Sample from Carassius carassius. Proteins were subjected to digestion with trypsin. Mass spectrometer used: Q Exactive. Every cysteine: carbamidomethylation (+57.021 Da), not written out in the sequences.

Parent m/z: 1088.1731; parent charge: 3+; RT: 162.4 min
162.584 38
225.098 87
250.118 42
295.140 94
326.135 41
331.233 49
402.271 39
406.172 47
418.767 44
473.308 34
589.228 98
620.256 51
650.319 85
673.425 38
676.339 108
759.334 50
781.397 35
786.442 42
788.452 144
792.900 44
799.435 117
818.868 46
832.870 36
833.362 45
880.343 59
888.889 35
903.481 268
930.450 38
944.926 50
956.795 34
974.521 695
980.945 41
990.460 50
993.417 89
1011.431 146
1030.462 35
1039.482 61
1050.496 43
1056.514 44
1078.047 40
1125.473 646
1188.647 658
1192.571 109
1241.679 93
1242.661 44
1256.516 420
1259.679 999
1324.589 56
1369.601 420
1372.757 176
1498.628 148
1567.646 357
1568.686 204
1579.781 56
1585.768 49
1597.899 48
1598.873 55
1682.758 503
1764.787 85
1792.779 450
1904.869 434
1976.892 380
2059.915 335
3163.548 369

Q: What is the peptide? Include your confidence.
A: HSHMSSSGSINMLES[Phospho]PQLATLADDVTAALAK
Confidence: near certain

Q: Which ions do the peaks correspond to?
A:
331.23 y3+
402.27 y4+
473.31 y5+
673.43 y7+
788.45 y8+
903.48 y9+
974.52 y10+
1188.65 y12+
1259.68 y13+
1372.76 y14+
799.44 y16++
225.10 b2+
1011.43 b10+
1125.47 b11+
1256.52 b12+
1369.60 b13+
1498.63 b14+
1241.68 y13-H2O+
1242.66 y13-NH3+
880.34 b9-H2O+
993.42 b10-H2O+
1567.65 b15-H3PO4+
832.87 b16-H3PO4++
1792.78 b17-H3PO4+
1976.89 b19-H3PO4+
1039.48 b20-H3PO4++